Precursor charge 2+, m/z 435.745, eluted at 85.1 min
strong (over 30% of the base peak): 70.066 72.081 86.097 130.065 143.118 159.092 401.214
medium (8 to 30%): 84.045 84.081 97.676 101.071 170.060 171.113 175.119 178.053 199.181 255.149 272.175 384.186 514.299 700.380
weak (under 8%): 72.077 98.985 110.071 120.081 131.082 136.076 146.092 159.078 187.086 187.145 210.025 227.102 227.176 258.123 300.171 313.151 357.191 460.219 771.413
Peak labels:
mz,ion
72.08,imm(V)
401.21,y3
159.09,imm(W)
86.10,imm(L/I)
143.12,a2
70.07,imm(P)
700.38,y5
175.12,y1
514.30,y4
171.11,b2
272.18,WL-CO internal
84.05,imm(E-H2O)
384.19,y3-NH3
258.12,AW internal
357.19,b3
771.41,y6
227.10,PE internal
300.17,WL internal
First choice: VAWLPER
ID confidence: 0.99
Share of listed intensity explained: 69%; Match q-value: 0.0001

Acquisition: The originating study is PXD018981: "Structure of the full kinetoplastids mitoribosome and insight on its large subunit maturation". Organisms in this study: Leishmania tarentolae and Trypanosoma cruzi cruzi. Digest: trypsin. Which instrument and fragmentation? Q Exactive and HCD.